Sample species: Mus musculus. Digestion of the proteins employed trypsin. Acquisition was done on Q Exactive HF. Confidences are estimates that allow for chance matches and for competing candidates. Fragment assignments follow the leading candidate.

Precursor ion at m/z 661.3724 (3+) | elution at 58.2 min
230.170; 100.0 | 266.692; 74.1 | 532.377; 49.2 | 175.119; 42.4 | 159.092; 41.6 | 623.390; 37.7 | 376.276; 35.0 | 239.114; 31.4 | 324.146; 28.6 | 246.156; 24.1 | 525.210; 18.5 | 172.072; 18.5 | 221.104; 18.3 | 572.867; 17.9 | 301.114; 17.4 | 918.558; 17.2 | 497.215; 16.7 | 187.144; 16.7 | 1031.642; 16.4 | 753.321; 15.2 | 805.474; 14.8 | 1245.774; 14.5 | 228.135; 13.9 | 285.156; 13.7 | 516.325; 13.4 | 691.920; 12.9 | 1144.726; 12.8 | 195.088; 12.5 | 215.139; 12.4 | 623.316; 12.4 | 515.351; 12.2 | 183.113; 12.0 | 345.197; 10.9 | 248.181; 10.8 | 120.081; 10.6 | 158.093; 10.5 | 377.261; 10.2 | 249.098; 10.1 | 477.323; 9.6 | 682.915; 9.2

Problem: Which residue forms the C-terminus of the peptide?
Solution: It is arginine (R).

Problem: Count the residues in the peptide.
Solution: Peptide length = 15 residues.

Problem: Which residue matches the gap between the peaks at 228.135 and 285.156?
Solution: It works out to 57.021, which fits glycine (G) (residue mass 57.021).

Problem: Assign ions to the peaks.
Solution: 158.09 [y1-NH3]; 159.09 [imm W]; 172.07 [int NG]; 175.12 [y1]; 187.14 [int TI-CO]; 215.14 [int TI]; 221.10 [int HT-H2O]; 228.14 [b2]; 230.17 [cleaved tag]; 239.11 [int HT]; 266.69 [y2 2+]; 285.16 [b3]; 301.11 [int NGE]; 324.15 [int WH]; 515.35 [y2-NH3]; 516.33 [y7 2+]; 532.38 [y2]; 572.87 [y8 2+]; 623.39 [y9 2+]; 682.92 [y10-H2O 2+]; 691.92 [y10 2+]; 805.47 [y5]; 918.56 [y6]; 1031.64 [y7]; 1144.73 [y8]; 1245.77 [y9]

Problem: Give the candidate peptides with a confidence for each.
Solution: INGEWHTIILASDK(+229.16)R
Match confidence: confident, 99%

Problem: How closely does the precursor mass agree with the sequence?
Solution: The calculated value is m/z 661.3722, and the resulting error is +0.3 ppm.

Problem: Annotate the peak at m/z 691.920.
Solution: Peak at m/z 691.920, assigned y10 2+: the last 10 residues (HTIILASDKR), charge 2+.